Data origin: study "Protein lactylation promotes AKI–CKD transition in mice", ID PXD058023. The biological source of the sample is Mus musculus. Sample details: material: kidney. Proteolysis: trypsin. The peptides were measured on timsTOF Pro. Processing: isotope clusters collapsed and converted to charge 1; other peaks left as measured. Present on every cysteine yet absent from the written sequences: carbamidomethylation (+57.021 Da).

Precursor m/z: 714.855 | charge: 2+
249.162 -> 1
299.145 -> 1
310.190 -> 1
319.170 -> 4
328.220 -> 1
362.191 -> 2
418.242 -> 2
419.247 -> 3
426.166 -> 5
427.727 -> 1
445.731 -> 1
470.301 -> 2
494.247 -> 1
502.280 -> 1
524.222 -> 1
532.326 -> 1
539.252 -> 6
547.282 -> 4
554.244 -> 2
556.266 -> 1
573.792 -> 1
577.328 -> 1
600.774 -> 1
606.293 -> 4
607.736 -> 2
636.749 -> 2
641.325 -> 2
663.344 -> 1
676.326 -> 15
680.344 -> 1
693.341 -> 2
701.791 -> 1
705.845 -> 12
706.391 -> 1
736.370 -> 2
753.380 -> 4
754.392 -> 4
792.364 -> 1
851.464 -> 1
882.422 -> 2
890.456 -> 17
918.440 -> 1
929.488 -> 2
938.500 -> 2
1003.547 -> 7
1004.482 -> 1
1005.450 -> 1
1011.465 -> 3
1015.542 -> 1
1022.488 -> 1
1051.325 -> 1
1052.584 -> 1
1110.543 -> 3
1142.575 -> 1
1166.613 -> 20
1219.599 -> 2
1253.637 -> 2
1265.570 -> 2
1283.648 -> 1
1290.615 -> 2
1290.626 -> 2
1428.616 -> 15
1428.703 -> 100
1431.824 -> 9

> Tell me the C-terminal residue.
Residue: arginine (R).

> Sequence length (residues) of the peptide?
It has 11 residues.

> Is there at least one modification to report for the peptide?
Yes. Modification entry: hydroxyisobutyrylation on K5.

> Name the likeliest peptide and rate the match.
FDYLK[+86.0368]EEVGSR
ID confidence: 0.90

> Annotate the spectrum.
y3 = 319.170, y4 = 418.242, b3 = 426.166, y7++ = 445.731, y8++ = 502.280, b4 = 539.252, y5 = 547.282, y10++ = 641.325, y6 = 676.326, precursor-H2O++ = 705.845, b5-NH3 = 736.370, b5 = 753.380, b6 = 882.422, y7 = 890.456, y8 = 1003.547, b7 = 1011.465, b8 = 1110.543, y9 = 1166.613, precursor = 1428.703

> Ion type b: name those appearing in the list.
b3, b4, b5, b6, b7 and b8.

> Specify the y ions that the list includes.
y3, y4, y5, y6, y7, y8, y9 and y10.

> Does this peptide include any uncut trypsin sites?
No.

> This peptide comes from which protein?
Arginine-hydroxylase NDUFAF5, mitochondrial (Ndufaf5, A2APY7), residues 68 to 78.